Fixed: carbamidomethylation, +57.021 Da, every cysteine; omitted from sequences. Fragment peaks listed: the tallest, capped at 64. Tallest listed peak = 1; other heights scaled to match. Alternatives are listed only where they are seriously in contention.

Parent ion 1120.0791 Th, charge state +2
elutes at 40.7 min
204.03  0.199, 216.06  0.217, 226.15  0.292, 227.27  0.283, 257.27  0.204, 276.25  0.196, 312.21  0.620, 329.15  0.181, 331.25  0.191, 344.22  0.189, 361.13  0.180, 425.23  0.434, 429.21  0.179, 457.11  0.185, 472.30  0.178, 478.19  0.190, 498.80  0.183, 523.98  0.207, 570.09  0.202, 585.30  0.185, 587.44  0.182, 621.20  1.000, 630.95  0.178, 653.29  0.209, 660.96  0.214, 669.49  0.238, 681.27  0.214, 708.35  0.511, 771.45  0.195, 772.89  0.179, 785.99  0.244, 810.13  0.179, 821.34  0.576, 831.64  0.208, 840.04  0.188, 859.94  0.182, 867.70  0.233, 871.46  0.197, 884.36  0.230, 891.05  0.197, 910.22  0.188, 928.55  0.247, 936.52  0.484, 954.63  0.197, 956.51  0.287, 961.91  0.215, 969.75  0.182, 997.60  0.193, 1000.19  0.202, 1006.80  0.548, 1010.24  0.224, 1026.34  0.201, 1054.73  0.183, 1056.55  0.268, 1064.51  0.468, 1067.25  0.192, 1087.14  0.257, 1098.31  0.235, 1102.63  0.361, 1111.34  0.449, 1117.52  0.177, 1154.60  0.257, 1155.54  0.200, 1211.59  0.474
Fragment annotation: 312.21 y2, 425.23 y3, 621.20 y5, 708.35 y6, 821.34 y7, 936.52 y8, 1064.51 y9, 1211.59 y10, 771.45 y14 2+, 1006.80 y18 2+, 884.36 b8, 681.27 b6-NH3, 1111.34 p-H2O 2+
Candidate: LLSQQQADGSFQDLSPVIHR
Probability correct: 99%
Mods: none | Monoisotopic mass: 2238.1393 Da | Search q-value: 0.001 | Organism: Homo sapiens | Order taken from the database: S3-Q6, A7-D8, G9-S10, P16-V17, H19-R20

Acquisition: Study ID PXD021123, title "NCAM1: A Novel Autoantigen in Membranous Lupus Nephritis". Taxonomy: Homo sapiens. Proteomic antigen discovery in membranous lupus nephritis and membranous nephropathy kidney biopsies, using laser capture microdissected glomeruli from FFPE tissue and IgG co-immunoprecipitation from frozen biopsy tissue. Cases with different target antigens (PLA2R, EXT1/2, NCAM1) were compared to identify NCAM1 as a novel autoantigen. The protein sample was treated with trypsin for digestion. Spectra were acquired by HCD fragmentation; the instrument was Orbitrap Fusion Lumos. Expect fragment mass errors of up to 0.5 m/z.